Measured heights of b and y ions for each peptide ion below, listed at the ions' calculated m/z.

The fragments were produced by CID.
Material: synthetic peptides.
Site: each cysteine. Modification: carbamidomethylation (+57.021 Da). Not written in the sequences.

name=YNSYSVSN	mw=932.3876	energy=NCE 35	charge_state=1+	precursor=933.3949
Product m/z    I              annotation
278.114        7              b2
319.161        2              y3
365.146        7              b3
406.193        13             y4
528.209        8              b4
569.257        24             y5
615.241        15             b5
656.289        31             y6
714.309        100            b6
770.332        2              y7
801.341        36             b7
$$$$

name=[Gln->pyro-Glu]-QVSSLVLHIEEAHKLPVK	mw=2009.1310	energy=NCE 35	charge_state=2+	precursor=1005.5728
Product m/z    I              annotation
298.140        2              b3
343.234        39             y3
385.172        6              b4
456.318        28             y4
480.779        50             b9²⁺
498.256        32             b5
545.301        1              b10²⁺
582.343        3              y10²⁺
584.413        15             y5
597.324        47             b6
609.822        3              b11²⁺
645.340        1              b12²⁺
650.872        11             y11²⁺
707.414        27             y12²⁺
710.408        20             b7
713.870        6              b13²⁺
721.472        18             y6
756.948        12             y13²⁺
777.917        30             b14²⁺
792.509        28             y7
813.490        12             y14²⁺
834.459        84             b15²⁺
847.467        65             b8
857.007        8              y15²⁺
882.986        12             b16²⁺
900.523        15             y16²⁺
921.552        27             y8
932.520        92             b17²⁺
950.057        8              y17²⁺
960.551        55             b9
1050.594       60             y9
1089.594       29             b10
1163.678       70             y10
1218.636       36             b11
1289.674       36             b12
1300.737       100            y11
1413.821       55             y12
1426.733       31             b13
1512.890       11             y13
1554.828       51             b14
1667.911       22             b15
1864.033       2              b17
$$$$

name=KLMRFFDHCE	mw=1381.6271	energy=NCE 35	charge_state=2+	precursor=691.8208
Product m/z    I              annotation
242.186        1              b2
308.091        16             y2
373.227        1              b3
445.150        34             y3
529.328        13             b4
538.279        17             b8²⁺
560.177        9              y4
571.231        3              y8²⁺
618.294        100            b9²⁺
627.773        29             y9²⁺
676.396        4              b5
707.245        2              y5
823.465        15             b6
854.314        5              y6
938.492        73             b7
1010.415       3              y7
1075.551       29             b8
1141.455       7              y8
1235.581       3              b9
1254.539       5              y9
$$$$

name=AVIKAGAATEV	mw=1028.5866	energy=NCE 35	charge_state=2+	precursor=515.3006
Product m/z    I              annotation
171.113        18             b2
242.168        5              b5²⁺
247.129        11             y2
284.197        17             b3
341.716        1              b8²⁺
348.177        19             y3
392.240        7              b9²⁺
412.292        14             b4
419.214        12             y4
430.248        79             y9²⁺
456.761        100            b10²⁺
479.782        3              y10²⁺
483.329        11             b5
490.251        9              y5
540.350        15             b6
547.272        5              y6
611.388        19             b7
618.309        26             y7
682.425        38             b8
746.404        38             y8
783.472        44             b9
859.488        76             y9
912.515        43             b10
$$$$

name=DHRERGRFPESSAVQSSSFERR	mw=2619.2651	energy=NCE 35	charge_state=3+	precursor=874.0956
Product m/z    I              annotation
331.220        14             y2
391.201        14             y6²⁺
583.799        14             y10²⁺
640.816        14             b10²⁺
670.831        14             y12²⁺
684.332        7              b11²⁺
694.338        7              b5
763.366        14             b13²⁺
781.395        14             y6
783.879        71             y14²⁺
857.413        71             y15²⁺
920.446        14             b16²⁺
963.962        21             b17²⁺
1042.025       14             y18²⁺
1081.012       14             b19²⁺
1106.546       14             y19²⁺
1145.533       79             b20²⁺
1166.591       43             y10
1184.597       21             y20²⁺
1223.584       100            b21²⁺
1340.655       14             y12
$$$$

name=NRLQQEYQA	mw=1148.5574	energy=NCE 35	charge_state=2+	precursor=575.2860
Product m/z    I              annotation
218.114        5              y2
271.151        4              b2
381.177        5              y3
384.235        2              b3
385.201        1              b6²⁺
466.733        20             b7²⁺
510.219        5              y4
512.294        11             b4
518.265        2              y8²⁺
530.762        100            b8²⁺
638.278        5              y5
640.353        8              b5
766.337        1              y6
769.395        14             b6
879.421        3              y7
932.458        21             b7
$$$$